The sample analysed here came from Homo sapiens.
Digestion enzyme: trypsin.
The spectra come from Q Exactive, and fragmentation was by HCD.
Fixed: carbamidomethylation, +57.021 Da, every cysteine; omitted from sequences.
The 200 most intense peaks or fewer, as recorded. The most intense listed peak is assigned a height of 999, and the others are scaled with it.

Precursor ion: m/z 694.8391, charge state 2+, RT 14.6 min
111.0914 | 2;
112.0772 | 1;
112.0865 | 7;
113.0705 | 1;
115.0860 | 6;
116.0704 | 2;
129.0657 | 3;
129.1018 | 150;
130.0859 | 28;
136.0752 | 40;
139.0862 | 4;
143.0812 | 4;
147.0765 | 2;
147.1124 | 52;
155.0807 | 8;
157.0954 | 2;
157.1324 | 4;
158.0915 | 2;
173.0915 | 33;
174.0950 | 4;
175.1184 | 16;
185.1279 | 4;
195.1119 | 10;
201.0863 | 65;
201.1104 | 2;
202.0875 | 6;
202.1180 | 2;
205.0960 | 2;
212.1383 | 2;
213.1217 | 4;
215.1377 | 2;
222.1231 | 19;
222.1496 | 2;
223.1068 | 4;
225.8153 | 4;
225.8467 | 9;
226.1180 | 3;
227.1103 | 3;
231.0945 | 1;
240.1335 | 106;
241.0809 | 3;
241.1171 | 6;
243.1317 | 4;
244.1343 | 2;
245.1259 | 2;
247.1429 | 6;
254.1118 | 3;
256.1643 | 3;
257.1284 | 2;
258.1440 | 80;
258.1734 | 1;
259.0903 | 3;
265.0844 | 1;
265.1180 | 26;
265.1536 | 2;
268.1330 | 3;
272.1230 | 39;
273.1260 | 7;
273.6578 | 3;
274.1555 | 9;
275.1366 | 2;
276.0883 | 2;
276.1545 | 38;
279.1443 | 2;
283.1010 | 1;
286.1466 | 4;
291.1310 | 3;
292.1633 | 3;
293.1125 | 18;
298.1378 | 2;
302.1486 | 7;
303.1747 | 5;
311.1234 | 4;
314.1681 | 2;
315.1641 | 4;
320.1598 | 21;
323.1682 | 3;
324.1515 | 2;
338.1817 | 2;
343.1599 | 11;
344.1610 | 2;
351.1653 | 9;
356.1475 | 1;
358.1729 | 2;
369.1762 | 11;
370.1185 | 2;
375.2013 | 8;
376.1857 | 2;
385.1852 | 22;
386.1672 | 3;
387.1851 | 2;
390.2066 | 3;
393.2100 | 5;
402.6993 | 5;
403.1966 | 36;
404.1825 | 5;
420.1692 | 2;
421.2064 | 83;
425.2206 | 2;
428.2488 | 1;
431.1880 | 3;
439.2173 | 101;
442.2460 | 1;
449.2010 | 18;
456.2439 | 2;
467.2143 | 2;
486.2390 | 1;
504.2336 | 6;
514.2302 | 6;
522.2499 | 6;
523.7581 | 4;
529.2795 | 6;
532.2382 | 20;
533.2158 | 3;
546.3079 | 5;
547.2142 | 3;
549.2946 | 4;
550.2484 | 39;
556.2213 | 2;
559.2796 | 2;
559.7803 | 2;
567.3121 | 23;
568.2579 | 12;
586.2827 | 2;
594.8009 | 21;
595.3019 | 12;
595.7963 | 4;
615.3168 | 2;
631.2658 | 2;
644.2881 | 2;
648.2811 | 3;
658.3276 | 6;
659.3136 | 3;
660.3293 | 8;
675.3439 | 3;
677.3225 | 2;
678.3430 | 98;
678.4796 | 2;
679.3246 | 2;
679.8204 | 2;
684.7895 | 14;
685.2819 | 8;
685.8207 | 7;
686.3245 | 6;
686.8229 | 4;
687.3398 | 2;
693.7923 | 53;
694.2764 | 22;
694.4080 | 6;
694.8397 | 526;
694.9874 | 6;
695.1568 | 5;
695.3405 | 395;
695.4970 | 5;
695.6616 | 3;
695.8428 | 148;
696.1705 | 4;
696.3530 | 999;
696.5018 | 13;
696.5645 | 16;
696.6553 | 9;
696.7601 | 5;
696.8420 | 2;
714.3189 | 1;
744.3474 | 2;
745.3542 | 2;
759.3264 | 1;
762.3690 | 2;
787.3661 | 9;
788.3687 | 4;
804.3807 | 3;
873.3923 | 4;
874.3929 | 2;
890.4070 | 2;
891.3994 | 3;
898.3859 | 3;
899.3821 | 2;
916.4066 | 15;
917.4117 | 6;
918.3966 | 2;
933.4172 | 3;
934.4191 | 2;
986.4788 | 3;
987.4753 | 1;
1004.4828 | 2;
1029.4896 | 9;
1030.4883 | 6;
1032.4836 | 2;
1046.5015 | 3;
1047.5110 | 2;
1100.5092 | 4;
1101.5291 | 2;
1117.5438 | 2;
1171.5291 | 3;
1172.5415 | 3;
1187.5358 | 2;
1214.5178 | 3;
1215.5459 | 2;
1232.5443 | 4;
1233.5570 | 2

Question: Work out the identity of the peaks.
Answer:
ion	m/z
y1	175.12
y2	303.17
y4	546.31
y5	675.34
y6	804.38
y6++	402.70
y7	933.42
y7++	467.21
y8	1046.50
y8++	523.76
y9	1117.54
y9++	559.28
y10++	594.80
y11++	659.31
b2	201.09
b3	272.12
b4	343.16
b5	456.24
b7	714.32
y1-NH3	158.09
y2-NH3	286.15
y3-NH3	442.25
y4-NH3	529.28
y5-NH3	658.33
y6-NH3	787.37
y7-NH3	916.41
y8-NH3	1029.49
y9-NH3	1100.51
y10-NH3++	586.28
b3-H2O	254.11
a2	173.09
a4	315.16
a5	428.25
precursor-H2O++	685.82
precursor++	694.84
Imm-R-NH3	112.09
a2 iso1	174.10
b2 iso1	202.09
b3 iso1	273.13
b4 iso1	344.16
y9++ iso1	559.78
y10++ iso1	595.30
precursor-H2O++ iso1	686.32
precursor-H2O++ iso2	686.82
precursor++ iso1	695.34
precursor++ iso2	695.84
y6-NH3 iso1	788.37
y7-NH3 iso1	917.41
y7 iso1	934.42
y8-NH3 iso1	1030.49
y8 iso1	1047.51

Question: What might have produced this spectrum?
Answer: AEAALEEESRQR (prob. 99%)